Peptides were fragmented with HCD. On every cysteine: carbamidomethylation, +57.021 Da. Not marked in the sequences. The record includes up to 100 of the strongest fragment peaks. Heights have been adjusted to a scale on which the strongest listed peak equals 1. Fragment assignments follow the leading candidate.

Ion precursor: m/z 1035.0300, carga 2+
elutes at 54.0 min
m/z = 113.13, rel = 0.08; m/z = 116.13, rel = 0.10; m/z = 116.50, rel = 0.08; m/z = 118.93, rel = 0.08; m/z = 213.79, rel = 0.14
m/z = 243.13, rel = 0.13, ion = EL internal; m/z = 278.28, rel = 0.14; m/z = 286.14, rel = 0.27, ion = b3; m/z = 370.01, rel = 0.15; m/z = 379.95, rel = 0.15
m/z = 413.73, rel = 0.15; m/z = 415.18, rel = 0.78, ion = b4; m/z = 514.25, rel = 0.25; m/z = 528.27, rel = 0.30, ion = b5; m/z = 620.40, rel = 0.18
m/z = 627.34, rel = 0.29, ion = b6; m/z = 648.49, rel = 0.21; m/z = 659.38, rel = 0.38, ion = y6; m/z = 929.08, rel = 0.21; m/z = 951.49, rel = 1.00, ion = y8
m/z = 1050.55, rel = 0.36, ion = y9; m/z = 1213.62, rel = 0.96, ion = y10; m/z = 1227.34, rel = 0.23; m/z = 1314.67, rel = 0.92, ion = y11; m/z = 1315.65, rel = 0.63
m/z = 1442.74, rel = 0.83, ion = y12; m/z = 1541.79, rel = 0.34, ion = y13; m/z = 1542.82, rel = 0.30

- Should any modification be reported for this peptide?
  No.

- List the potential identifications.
  IGDELVQTYVYEGVEAKR
Estimated probability: 99%
Other candidates: none